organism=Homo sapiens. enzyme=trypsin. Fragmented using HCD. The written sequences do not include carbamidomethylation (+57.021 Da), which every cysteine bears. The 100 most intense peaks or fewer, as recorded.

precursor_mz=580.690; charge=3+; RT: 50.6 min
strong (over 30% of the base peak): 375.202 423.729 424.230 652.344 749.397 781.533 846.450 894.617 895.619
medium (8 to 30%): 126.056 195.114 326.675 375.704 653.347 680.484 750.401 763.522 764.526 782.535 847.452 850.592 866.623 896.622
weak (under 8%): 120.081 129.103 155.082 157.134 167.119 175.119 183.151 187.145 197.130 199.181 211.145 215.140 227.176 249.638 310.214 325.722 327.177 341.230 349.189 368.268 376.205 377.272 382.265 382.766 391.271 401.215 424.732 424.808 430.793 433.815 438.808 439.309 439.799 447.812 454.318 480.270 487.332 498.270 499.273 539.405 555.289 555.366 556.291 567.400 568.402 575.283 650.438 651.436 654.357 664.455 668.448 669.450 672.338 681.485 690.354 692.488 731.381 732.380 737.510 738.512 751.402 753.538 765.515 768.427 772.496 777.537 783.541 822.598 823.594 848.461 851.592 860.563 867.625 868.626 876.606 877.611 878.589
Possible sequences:
#1 ALRLLLTLPPPGPPER (99%)
Modified residues: none; Formula: C81H138N22O20; Theoretical neutral mass: 1739.0458 Da; Cleavages seen: 12 of 15; Stretches of unproven order: A1-R3, P14-E15
Annotation:
155.082,internal PG
157.134,a2
167.119,b2-H2O
175.119,y1
183.151,internal LP-CO
187.145,internal LT-CO
195.114,internal PP
197.130,internal LT-H2O
199.181,internal LL-CO
211.145,internal LP
215.140,internal LT
227.176,internal LL
249.638,y4(2+)
326.675,y6(2+)
327.177,y6(2+) iso1
341.230,b3
349.189,internal PPPG
375.202,y7(2+)
375.704,y7(2+) iso1
376.205,y7(2+) iso2
382.265,b7-H2O(2+)
382.766,b7-H2O(2+) iso1
391.271,b7(2+)
401.215,y3
423.729,y8(2+)
424.230,y8(2+) iso1
424.732,y8(2+) iso2
438.808,b8-H2O(2+)
439.309,b8-H2O(2+) iso1
447.812,b8(2+)
454.318,b4
480.270,y9(2+)
487.332,b9-H2O(2+)
498.270,y4
499.273,y4 iso1
539.405,a5
555.289,y5
556.291,y5 iso1
567.400,b5
568.402,b5 iso1
575.283,internal PPGPPE
652.344,y6
653.347,y6 iso1
680.484,b6
681.485,b6 iso1
731.381,y7-H2O
732.380,y7-H2O iso1
749.397,y7
750.401,y7 iso1
751.402,y7 iso2
753.538,a7
763.522,b7-H2O
764.526,b7-H2O iso1
781.533,b7
782.535,b7 iso1
783.541,b7 iso2
846.450,y8
847.452,y8 iso1
848.461,y8 iso2
866.623,a8
867.625,a8 iso1
868.626,a8 iso2
876.606,b8-H2O
877.611,b8-H2O iso1
894.617,b8
895.619,b8 iso1
896.622,b8 iso2